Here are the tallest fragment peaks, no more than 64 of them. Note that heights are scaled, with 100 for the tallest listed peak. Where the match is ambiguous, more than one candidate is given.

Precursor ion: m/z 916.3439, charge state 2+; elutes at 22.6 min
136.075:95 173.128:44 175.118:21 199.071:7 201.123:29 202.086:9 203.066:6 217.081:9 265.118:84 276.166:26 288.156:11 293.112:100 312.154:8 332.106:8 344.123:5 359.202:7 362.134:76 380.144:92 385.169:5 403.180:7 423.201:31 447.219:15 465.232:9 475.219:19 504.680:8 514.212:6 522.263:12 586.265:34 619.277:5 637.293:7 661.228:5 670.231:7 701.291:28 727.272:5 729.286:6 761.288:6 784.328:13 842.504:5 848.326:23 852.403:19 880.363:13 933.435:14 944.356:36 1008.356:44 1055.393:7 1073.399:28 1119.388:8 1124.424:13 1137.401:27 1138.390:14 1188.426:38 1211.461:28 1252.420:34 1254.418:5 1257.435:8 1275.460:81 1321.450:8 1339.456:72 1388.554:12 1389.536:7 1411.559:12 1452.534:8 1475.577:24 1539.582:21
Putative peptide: YESLSDEC[Carbamidomethyl]M[Oxidation]DYM[Oxidation]TR
Confidence: 99%
PTMs: carbamidomethylation on C8, oxidation on M9 and oxidation on M12 | Calculated monoisotopic mass: 1830.6747 Da | Precursor mass error: -0.8 ppm | Backbone bonds with an ion: 12 of 13 | Observed mass: 1830.673 Da | Residues whose order the peaks leave open: Y1-E2
Peak assignments: [(136.075, "Imm-Y"), (173.128, "internal SL-CO"), (175.118, "y1"), (199.071, "internal ES-H2O"), (201.123, "internal SL"), (203.066, "internal SD"), (217.081, "internal ES"), (265.118, "a2"), (276.166, "y2"), (288.156, "internal SLS"), (293.112, "b2"), (332.106, "internal SDE"), (359.202, "y3-CH4SO"), (362.134, "b3-H2O"), (380.144, "b3"), (403.180, "internal SLSD"), (423.201, "y3"), (475.219, "b4-H2O"), (504.680, "y7²⁺"), (522.263, "y4-CH4SO"), (586.265, "y4"), (637.293, "y5-CH4SO"), (661.228, "y10-H2O²⁺"), (670.231, "y10²⁺"), (701.291, "y5"), (761.288, "y12-H2O²⁺"), (784.328, "y6-CH4SO"), (848.326, "y6"), (944.356, "y7-CH4SO"), (1008.356, "y7"), (1073.399, "y8-CH4SO"), (1119.388, "y8-H2O"), (1137.401, "y8"), (1188.426, "y9-CH4SO"), (1252.420, "y9"), (1275.460, "y10-CH4SO"), (1321.450, "y10-H2O"), (1339.456, "y10"), (1452.534, "y11"), (1475.577, "y12-CH4SO"), (1539.582, "y12")]

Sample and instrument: Protein cleavage by trypsin. Dissociation method: HCD.